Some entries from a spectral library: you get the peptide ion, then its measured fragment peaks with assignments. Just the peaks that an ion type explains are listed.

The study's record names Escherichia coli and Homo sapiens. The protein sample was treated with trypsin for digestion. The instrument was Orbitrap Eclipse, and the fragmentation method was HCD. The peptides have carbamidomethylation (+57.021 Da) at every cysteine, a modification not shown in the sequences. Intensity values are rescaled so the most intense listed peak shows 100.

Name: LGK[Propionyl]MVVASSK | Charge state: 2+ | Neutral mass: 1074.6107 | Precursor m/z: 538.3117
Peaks
[84.081,49] [imm(K-17)] / [86.097,100] [imm(L/I)] / [129.103,43] [y1-18] / [130.087,7] [y1-17] / [143.119,14] [a2] / [147.114,13] [y1] / [171.114,15] [b2] / [234.146,8] [y2] / [321.179,16] [y3] / [355.237,53] [b3]
[373.193,7] [GK[Propionyl]M internal] / [392.217,22] [y4] / [453.264,19] [y8^2] / [481.774,5] [y9^2] / [491.286,27] [y5] / [590.356,35] [y6] / [721.397,63] [y7] / [905.516,14] [y8] / [962.537,33] [y9]
$$$$
Probability: 0.90

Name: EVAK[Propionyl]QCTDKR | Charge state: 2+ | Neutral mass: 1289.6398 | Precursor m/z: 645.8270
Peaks
[158.092,16] [y1-17] / [175.119,79] [y1] / [201.123,50] [a2] / [211.107,12] [b2-18] / [229.118,22] [b2] / [256.165,15] [AK[Propionyl] internal] / [303.214,91] [y2] / [466.267,17] [b4-18] / [496.254,21] [y7^2] / [505.169,13] [QCTD internal]
[531.771,29] [y8^2] / [581.306,16] [y9^2] / [636.824,100] [prec-18^2] / [679.316,42] [y5] / [807.377,75] [y6] / [991.493,30] [y7] / [1062.537,58] [y8]
$$$$
Probability: 0.90